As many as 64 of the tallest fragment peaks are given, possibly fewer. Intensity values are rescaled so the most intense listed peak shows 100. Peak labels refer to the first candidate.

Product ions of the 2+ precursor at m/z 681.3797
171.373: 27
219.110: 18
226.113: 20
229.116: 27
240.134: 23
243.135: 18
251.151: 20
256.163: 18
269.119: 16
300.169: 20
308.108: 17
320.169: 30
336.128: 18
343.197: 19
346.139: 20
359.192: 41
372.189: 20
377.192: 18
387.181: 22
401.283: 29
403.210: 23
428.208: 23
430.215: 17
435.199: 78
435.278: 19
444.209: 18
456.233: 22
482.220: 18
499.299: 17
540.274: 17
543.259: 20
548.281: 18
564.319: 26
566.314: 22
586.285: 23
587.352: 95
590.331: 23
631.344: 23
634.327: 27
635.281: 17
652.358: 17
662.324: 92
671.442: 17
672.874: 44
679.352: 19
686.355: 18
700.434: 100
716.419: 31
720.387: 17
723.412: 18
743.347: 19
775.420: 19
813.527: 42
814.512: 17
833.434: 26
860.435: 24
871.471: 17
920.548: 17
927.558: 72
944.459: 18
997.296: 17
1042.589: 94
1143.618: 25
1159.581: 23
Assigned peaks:
m/z 401.283: y3
m/z 587.352: y5
m/z 700.434: y6
m/z 813.527: y7
m/z 927.558: y8
m/z 1042.589: y9
m/z 590.331: y10++
m/z 320.169: b3
m/z 435.199: b4
m/z 662.324: b6
m/z 775.420: b7
m/z 944.459: b9-NH3
m/z 634.327: a6
m/z 672.874: precursor-NH3++
m/z 243.135: int(EI)
Plausible peptides:
1. [Delta:H(2)C(2)]-VGHDNLIGEIIR | 0.90
Modified residues: an acetaldehyde adduct on the N-terminus; Theoretical neutral mass: 1360.7463 Da; Mass error: -1.1 ppm; Cleavages seen: 7 of 11; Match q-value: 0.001; Precursor neutral mass: 1360.745 Da

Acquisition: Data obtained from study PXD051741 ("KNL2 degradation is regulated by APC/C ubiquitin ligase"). Source species: Arabidopsis thaliana. Proteins were proteolysed with trypsin. Mass spectrometer: maXis.